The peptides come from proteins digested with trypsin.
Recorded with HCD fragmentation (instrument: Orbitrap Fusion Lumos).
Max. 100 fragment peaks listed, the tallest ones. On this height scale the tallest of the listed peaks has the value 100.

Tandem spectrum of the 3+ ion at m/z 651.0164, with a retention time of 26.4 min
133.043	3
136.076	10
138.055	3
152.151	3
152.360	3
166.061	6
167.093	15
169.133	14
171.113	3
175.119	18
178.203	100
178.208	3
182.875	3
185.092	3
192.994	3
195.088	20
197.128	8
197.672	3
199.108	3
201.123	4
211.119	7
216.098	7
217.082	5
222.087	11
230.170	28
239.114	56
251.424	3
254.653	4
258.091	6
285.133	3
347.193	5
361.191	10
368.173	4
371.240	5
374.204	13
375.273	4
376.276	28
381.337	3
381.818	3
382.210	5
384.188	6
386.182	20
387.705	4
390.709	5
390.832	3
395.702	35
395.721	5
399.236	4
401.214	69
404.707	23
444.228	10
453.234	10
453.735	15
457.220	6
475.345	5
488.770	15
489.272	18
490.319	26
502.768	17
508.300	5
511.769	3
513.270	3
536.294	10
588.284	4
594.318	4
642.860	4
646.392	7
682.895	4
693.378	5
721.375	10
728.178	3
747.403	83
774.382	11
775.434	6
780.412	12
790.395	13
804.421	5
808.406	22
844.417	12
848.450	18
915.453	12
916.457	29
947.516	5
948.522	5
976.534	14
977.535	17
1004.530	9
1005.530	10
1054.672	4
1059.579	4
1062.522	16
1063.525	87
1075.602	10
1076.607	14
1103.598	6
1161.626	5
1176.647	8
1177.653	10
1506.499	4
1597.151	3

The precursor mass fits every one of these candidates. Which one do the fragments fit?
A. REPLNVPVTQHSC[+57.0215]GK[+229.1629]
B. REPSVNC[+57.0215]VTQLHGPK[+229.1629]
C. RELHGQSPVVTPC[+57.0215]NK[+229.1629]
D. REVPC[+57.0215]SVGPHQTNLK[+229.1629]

Answer: C
The matched b and y ions number 1 for A, 1 for B, 16 for C and 1 for D.

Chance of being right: 0.99
Marked peaks: 133.043: C(cam) immonium | 230.170: tag ion | 361.191: b6(2+) | 371.240: a3 | 374.204: y4(2+) | 376.276: y1 | 382.210: b3-NH3 | 395.702: b7-H2O(2+) | 399.236: b3 | 404.707: b7(2+) | 444.228: b8-H2O(2+) | 453.234: b8(2+) | 490.319: y2 | 502.768: b9(2+) | 508.300: a4 | 536.294: b4 | 594.318: b11-NH3(2+) | 693.378: a6 | 721.375: b6 | 747.403: y4 | 780.412: a7 | 790.395: b7-H2O | 808.406: b7 | 848.450: y5 | 947.516: y6 | 948.522: y6 13C | 976.534: a9 | 1004.530: b9 | 1005.530: b9 13C | 1075.602: a10 | 1103.598: b10